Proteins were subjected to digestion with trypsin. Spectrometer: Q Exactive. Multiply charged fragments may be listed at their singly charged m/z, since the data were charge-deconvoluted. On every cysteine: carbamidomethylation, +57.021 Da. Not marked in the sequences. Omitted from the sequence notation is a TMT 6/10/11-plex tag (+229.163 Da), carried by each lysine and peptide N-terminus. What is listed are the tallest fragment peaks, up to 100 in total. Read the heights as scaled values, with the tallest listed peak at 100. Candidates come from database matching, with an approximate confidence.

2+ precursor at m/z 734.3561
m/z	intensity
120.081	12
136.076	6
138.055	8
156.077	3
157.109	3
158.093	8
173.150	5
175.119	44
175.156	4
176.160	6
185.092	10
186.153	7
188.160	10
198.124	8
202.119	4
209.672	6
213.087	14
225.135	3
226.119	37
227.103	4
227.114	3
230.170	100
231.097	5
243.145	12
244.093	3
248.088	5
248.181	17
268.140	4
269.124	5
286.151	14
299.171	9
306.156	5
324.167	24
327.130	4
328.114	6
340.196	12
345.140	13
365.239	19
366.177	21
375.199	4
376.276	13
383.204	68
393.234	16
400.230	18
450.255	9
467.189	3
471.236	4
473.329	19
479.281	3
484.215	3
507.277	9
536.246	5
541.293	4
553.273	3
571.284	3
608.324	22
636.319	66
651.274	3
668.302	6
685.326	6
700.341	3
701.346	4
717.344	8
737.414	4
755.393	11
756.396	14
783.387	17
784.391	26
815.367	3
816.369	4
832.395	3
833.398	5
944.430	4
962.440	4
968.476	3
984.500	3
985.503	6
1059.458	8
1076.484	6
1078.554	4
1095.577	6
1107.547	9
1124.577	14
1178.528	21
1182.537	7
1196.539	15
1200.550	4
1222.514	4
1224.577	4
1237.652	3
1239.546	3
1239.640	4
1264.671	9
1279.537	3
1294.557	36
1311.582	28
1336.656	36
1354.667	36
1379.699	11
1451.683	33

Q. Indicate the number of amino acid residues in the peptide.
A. Its length is 11 residues.

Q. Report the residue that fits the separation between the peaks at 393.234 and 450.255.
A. Here the gap is 57.021, a match for glycine (G) with its residue mass of 57.021.

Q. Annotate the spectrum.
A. [(120.081, "Imm-F"), (136.076, "Imm-Y"), (230.170, "tag ion"), (248.088, "y2"), (327.130, "y3-H2O"), (328.114, "y3-NH3"), (345.140, "y3"), (365.239, "a1"), (393.234, "b1"), (450.255, "b2"), (479.281, "a3"), (484.215, "y4-NH3"), (507.277, "b3"), (608.324, "a4"), (636.319, "b4"), (668.302, "y6-NH3"), (685.326, "y6"), (755.393, "a5"), (783.387, "b5"), (815.367, "y7-NH3"), (832.395, "y7")]

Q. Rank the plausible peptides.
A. {"YGGEFPSRPDN": "99%"}

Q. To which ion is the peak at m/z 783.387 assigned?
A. The ion b5 accounts for m/z 783.387: the first 5 residues (YGGEF), charge 1+.

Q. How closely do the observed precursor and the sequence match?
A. Since the calculated m/z is 734.3569, the error works out to -1.1 ppm.

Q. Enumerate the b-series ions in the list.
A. b1, b2, b3, b4 and b5.

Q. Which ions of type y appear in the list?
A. y2, y3, y6 and y7.